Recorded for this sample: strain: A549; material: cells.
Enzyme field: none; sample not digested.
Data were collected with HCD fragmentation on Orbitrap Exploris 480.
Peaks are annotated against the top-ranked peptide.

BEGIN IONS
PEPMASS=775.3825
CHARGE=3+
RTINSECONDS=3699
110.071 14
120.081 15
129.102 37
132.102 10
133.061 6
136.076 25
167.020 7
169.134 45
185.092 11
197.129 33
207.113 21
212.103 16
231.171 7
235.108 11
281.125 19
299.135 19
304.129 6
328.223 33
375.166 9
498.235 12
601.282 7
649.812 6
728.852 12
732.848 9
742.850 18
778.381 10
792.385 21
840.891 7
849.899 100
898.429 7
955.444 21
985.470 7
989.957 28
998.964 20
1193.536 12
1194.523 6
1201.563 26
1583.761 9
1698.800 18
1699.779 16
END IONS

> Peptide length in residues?
The peptide has 21 residues.

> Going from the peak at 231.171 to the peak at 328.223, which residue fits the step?
Peak-to-peak difference 97.052; matches proline (P), residue mass 97.053.

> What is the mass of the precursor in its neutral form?
Taking the proton mass 1.00728 off the m/z and then multiplying by 3 gives 2323.126 Da.

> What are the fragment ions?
{"y1": 132.102, "y2": 231.171, "y3": 328.223, "b2": 235.108, "b11": 1201.563, "b11²⁺": 601.282, "b12²⁺": 649.812, "b13²⁺": 742.850, "b14": 1583.761, "b14²⁺": 792.385, "b15": 1698.800, "b15²⁺": 849.899, "b16²⁺": 898.429, "b17²⁺": 955.444, "b18²⁺": 998.964, "b3-H2O": 304.129, "b4-H2O": 375.166, "b15-H2O²⁺": 840.891, "b18-H2O²⁺": 989.957, "a2": 207.113, "internal-PV-CO": 169.134, "internal-SP": 185.092, "internal-PV": 197.129, "internal-PN": 212.103, "internal-PNS-H2O": 281.125, "internal-PNS": 299.135, "internal-PWVD": 498.235, "Imm-H": 110.071, "Imm-Y": 136.076}

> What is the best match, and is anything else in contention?
AYSALGSHREEPWVDPNSPVL
Certainty: high, 99%

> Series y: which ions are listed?
y1, y2 and y3.